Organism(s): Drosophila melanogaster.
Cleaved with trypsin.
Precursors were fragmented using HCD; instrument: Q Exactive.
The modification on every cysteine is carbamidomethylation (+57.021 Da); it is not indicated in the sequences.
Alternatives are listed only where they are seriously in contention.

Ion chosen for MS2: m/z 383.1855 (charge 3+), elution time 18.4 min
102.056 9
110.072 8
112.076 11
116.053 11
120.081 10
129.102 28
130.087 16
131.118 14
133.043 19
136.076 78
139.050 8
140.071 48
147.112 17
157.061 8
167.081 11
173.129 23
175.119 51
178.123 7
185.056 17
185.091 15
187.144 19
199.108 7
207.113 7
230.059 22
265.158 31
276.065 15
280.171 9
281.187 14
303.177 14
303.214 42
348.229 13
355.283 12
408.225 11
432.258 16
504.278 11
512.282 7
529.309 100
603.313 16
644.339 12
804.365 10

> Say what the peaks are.
102.056: a(1), 133.043: imm. C(cam), 175.119: y(1), 265.158: y(4)^2, 303.214: y(2), 432.258: y(3), 512.282: y(4)-NH3, 529.309: y(4), 644.339: y(5), 804.365: y(6)

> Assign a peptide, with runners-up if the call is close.
ETLCDPEKR, probability 0.99

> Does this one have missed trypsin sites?
Uncut after K8; total 1.

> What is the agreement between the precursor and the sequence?
The expected m/z is 383.1853, making the error +0.7 ppm.